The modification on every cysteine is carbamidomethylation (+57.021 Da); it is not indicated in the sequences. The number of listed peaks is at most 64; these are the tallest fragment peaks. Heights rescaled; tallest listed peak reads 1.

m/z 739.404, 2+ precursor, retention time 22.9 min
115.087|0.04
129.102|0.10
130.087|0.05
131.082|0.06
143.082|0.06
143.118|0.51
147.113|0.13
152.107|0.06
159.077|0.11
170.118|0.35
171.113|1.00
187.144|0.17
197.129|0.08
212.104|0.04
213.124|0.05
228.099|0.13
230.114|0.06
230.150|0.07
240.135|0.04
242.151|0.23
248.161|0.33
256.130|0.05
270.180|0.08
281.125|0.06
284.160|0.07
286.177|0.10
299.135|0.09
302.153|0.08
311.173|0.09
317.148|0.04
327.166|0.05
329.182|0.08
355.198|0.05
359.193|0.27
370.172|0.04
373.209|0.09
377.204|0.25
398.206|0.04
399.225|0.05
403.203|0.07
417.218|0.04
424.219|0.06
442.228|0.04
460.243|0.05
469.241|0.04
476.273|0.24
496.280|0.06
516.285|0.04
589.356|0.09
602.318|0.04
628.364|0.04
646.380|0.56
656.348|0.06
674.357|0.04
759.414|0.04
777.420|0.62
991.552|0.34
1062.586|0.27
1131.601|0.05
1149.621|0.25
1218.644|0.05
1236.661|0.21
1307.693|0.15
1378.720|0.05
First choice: VAASSAK(hib)MGLVETK, strong
Modifications: hydroxyisobutyrylation on K7
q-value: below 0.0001
Protein: Methylglutaconyl-CoA hydratase, mitochondrial (Auh, Q9JLZ3)
Location: 173-186
Observed mass: 1476.793 Da
Fragment annotation:
115.087|0.04 <AA-28 internal>
129.102|0.10 <y1-18>
130.087|0.05 <y1-17>
131.082|0.06 <AS-28 internal>
143.082|0.06 <AA internal>
143.118|0.51 <a2>
147.113|0.13 <y1>
152.107|0.06 <unassigned>
159.077|0.11 <AS internal>
170.118|0.35 <unassigned>
171.113|1.00 <b2>
187.144|0.17 <unassigned>
197.129|0.08 <unassigned>
212.104|0.04 <AAS-18 internal>
213.124|0.05 <unassigned>
228.099|0.13 <unassigned>
230.114|0.06 <AAS internal>
230.150|0.07 <y2-18>
240.135|0.04 <unassigned>
242.151|0.23 <b3>
248.161|0.33 <y2>
256.130|0.05 <unassigned>
270.180|0.08 <GLV internal>
281.125|0.06 <unassigned>
284.160|0.07 <unassigned>
286.177|0.10 <AK(hib) internal>
299.135|0.09 <unassigned>
302.153|0.08 <MGL internal>
311.173|0.09 <b4-18>
317.148|0.04 <AASS internal>
327.166|0.05 <unassigned>
329.182|0.08 <b4>
355.198|0.05 <SAK(hib)-18 internal>
359.193|0.27 <y3-18>
370.172|0.04 <unassigned>
373.209|0.09 <SAK(hib) internal>
377.204|0.25 <y3>
398.206|0.04 <b5-18>
399.225|0.05 <GLVE internal>
403.203|0.07 <K(hib)MG internal>
417.218|0.04 <AK(hib)M internal>
424.219|0.06 <unassigned>
442.228|0.04 <unassigned>
460.243|0.05 <SSAK(hib) internal>
469.241|0.04 <b6-18>
476.273|0.24 <y4>
496.280|0.06 <y8^2+>
516.285|0.04 <K(hib)MGL internal>
589.356|0.09 <y5>
602.318|0.04 <unassigned>
628.364|0.04 <y6-18>
646.380|0.56 <y6>
656.348|0.06 <unassigned>
674.357|0.04 <unassigned>
759.414|0.04 <y7-18>
777.420|0.62 <y7>
991.552|0.34 <y8>
1062.586|0.27 <y9>
1131.601|0.05 <y10-18>
1149.621|0.25 <y10>
1218.644|0.05 <y11-18>
1236.661|0.21 <y11>
1307.693|0.15 <y12>
1378.720|0.05 <y13>

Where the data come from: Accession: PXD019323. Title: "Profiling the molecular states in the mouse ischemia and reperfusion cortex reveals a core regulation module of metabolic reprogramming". Organism of origin: Mus musculus. The sample was digested using trypsin. Fragmentation by HCD; spectra measured on Q Exactive Plus.